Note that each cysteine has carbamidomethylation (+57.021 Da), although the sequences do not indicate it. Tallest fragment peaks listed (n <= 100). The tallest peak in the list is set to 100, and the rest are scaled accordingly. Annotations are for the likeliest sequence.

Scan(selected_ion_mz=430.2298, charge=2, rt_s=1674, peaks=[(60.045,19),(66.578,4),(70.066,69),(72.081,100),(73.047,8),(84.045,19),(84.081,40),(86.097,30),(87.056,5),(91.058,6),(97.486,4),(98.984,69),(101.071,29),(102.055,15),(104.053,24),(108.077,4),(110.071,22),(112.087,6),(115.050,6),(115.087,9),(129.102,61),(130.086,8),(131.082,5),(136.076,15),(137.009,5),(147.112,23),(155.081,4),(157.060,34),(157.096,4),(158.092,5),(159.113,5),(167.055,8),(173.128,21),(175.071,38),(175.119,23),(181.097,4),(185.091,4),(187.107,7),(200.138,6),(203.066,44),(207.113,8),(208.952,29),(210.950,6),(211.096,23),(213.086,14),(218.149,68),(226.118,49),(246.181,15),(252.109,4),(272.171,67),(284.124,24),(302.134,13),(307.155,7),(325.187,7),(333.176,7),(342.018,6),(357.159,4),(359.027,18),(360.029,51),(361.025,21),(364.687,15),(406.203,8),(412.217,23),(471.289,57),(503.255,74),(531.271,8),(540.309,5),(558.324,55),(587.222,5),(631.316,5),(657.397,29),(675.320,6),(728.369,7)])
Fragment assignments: 60.045 -> a_1 | 70.066 -> imm(P) | 72.081 -> imm(V) | 84.045 -> imm(Q-NH3) | 84.081 -> imm(K-NH3) | 101.071 -> imm(Q) | 129.102 -> y_1-H2O | 130.086 -> y_1-NH3 | 147.112 -> y_1 | 175.071 -> a_2 | 203.066 -> b_2 | 246.181 -> y_2 | 284.124 -> b_3-H2O | 302.134 -> b_3 | 325.187 -> internal-PQV | 412.217 -> internal-VSPQ | 471.289 -> y_4 | 540.309 -> y_5-H2O | 558.324 -> y_5 | 657.397 -> y_6
Top candidate: SDVSPQVK
Confidence: near certain, 99%
PTMs: none | Mass error: +0.4 ppm | Backbone bonds with an ion: 5 of 7 | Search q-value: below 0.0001 | Precursor neutral mass: 858.445 Da

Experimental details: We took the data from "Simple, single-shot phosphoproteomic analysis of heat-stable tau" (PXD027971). The study's record names Macaca mulatta and Rattus norvegicus. Sample details: material: dorsolateral prefrontal cortex; time: 7 years of age; age group: young; extract: heat-stable fraction, total lysate (unenriched). The peptides result from digestion with trypsin. Data were collected on Q Exactive.